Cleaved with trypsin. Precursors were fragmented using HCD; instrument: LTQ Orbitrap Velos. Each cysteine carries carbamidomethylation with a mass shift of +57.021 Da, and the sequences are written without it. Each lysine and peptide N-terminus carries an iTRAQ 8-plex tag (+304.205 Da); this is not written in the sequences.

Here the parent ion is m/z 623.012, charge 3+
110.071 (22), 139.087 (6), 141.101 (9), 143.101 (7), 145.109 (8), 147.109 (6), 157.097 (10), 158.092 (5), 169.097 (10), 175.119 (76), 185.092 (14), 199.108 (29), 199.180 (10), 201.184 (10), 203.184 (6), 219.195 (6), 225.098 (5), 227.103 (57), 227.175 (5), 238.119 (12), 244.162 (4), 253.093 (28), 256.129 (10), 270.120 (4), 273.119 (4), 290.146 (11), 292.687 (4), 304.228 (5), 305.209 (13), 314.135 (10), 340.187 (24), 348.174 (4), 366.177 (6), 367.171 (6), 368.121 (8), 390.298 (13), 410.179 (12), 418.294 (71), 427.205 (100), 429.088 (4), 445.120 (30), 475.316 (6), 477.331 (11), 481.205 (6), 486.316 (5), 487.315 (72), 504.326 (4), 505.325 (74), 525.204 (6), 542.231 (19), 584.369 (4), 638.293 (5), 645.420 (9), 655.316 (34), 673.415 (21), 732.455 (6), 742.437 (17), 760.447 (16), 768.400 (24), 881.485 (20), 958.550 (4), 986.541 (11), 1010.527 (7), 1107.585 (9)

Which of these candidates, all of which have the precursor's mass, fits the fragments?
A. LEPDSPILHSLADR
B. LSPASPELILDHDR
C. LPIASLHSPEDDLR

B (LSPASPELILDHDR). How many b and y ions match? 3 for A, 14 for B and 2 for C.

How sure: almost certain
Peak identities:
| m/z | ion |
|---|---|
| 427.205 | y3 |
| 175.119 | y1 |
| 505.325 | b2 |
| 487.315 | b2-H2O |
| 418.294 | b1 |
| 227.103 | PE internal |
| 655.316 | y5 |
| 199.108 | PE-CO internal |
| 253.093 | DH internal |
| 768.400 | y6 |
| 340.187 | PEL internal |
| 110.071 | immonium H |
| 673.415 | b4 |
| 881.485 | y7 |
| 542.231 | y4 |
| 742.437 | b5-H2O |
| 760.447 | b5 |
| 185.092 | SP internal |
| 390.298 | a1 |
| 305.209 | whole tag |
| 410.179 | y3-NH3 |
| 238.119 | SPA-H2O internal |
| 290.146 | y2 |
| 477.331 | a2 |
| 986.541 | b7 |
| 256.129 | SPA internal |
| 199.180 | LI-CO internal |
| 157.097 | SP-CO internal |
| 169.097 | PA internal |
| 314.135 | SPE internal |
| 645.420 | a4 |
| 141.101 | PA-CO internal |
| 1107.585 | y9 |
| 368.121 | DHD internal |
| 1010.527 | y8 |
| 732.455 | a5 |
| 481.205 | LDHD internal |
| 525.204 | y4-NH3 |
| 366.177 | LDH internal |
| 158.092 | y1-NH3 |
| 225.098 | DH-CO internal |
| 227.175 | LI internal |
| 638.293 | y5-NH3 |
| 273.119 | y2-NH3 |
| 958.550 | a7 |
| 584.369 | b3-H2O |